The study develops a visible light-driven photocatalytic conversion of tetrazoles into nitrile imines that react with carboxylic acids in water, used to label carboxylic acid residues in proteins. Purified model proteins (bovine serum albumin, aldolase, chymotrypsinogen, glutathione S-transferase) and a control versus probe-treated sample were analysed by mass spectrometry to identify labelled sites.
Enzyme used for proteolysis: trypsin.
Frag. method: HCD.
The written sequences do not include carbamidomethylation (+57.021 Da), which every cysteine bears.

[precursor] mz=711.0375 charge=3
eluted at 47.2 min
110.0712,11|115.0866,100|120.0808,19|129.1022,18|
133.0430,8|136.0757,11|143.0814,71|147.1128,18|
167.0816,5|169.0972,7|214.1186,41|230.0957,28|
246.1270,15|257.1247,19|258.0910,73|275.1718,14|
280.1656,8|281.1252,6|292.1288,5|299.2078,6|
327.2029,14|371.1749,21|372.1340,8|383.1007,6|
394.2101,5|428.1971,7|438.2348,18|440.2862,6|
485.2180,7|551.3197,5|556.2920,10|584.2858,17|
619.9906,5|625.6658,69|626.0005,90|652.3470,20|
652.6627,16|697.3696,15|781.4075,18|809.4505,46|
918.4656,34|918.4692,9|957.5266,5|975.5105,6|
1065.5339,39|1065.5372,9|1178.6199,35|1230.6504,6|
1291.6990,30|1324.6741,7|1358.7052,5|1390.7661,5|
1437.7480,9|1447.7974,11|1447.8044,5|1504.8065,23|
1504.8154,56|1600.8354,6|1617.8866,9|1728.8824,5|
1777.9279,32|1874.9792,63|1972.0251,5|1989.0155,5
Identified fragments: {"immonium H": 110.0712, "a1": 115.0866, "immonium F": 120.0808, "y1-H2O": 129.1022, "immonium C(cam)": 133.0430, "immonium Y": 136.0757, "b1": 143.0814, "y1": 147.1128, "int(GGV)": 214.1186, "int(PC-CO)": 230.0957, "b2": 257.1247, "int(PC)": 258.0910, "y2": 275.1718, "int(YQ)": 292.1288, "int(IGGV)": 327.2029, "int(PCI)": 371.1749, "int(NPC)": 372.1340, "int(PCIG)": 428.1971, "y3": 438.2348, "int(NPCI)": 485.2180, "y4": 551.3197, "int(PCIGGV)": 584.2858, "y16^3": 625.6658, "y16^3 iso1": 626.0005, "y6": 781.4075, "y14^2": 809.4505, "y7": 918.4692, "y8": 1065.5372, "y9": 1178.6199, "y10": 1291.6990, "y11": 1390.7661, "y12": 1447.7974, "y13": 1504.8154, "y14": 1617.8866, "y15": 1777.9279, "y16": 1874.9792, "y17": 1989.0155}
Suggested sequence: (+43.01)-VNPCIGGVILFHETLYQK (prob. 0.85)
Mods: carbamylation on the N-terminus | Chemical formula: C97H151N25O27S | Calculated monoisotopic mass: 2130.0932 Da | Error: -1.2 ppm | Cleavages seen: 16 of 17 | Observed mass: 2130.091 Da | Order not shown by the fragments: E13-T14